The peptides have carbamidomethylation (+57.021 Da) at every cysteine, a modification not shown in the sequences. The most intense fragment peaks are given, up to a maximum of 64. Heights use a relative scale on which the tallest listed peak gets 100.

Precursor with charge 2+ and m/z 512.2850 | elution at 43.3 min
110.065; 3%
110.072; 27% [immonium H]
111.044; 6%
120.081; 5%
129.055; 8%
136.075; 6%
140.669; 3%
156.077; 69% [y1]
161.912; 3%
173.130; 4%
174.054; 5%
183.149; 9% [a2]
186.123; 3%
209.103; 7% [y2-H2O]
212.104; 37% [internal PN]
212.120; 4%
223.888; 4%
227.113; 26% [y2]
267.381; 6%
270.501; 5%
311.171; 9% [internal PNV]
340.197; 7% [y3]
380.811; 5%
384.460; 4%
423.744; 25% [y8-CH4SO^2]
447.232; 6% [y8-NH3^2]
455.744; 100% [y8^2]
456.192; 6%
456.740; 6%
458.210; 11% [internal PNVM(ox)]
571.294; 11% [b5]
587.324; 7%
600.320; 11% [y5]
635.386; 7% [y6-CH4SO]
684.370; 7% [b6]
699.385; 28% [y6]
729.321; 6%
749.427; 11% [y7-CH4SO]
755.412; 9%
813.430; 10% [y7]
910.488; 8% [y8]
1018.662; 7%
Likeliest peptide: IPNVM(ox)LLAH
Chance of being right: 0.99
PTMs: oxidation on M5; Molecular formula: C46H78N12O12S; Calculated mass: 1022.5583 Da; Precursor mass error: -2.8 ppm; Intensity explained: 78%; Bond coverage: 8 of 8; Precursor neutral mass: 1022.555 Da

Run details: Source species: Homo sapiens. Fragmented using HCD.